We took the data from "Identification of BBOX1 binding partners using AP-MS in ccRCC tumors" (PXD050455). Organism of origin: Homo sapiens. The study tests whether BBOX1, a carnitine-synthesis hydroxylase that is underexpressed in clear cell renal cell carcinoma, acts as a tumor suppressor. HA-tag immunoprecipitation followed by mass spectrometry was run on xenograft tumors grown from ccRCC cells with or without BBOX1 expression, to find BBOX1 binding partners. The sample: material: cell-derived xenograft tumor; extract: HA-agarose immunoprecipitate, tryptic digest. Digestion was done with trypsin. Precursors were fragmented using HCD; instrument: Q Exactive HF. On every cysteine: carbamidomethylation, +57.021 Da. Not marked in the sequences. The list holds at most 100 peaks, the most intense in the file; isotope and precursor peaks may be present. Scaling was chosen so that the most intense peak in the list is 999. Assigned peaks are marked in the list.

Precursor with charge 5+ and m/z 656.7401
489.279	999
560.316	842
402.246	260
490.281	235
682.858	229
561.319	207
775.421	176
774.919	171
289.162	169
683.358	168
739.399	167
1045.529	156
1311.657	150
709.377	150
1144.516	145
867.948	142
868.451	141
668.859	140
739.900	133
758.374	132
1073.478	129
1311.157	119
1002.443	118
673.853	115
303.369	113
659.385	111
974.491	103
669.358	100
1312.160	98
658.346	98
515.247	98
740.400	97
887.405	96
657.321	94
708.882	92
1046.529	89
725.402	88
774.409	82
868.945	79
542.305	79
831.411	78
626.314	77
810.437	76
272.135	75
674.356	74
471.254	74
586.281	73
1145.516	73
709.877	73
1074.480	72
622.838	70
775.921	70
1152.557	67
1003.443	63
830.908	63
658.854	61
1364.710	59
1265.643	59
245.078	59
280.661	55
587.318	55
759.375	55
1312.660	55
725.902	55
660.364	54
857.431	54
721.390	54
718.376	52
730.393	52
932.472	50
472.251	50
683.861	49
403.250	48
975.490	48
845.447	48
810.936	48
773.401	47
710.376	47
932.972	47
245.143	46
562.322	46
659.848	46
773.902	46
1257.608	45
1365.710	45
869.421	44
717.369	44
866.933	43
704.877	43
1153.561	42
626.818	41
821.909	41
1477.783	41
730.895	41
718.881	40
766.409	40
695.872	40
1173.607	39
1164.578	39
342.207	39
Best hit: unidentified
Observed mass: 3278.664 Da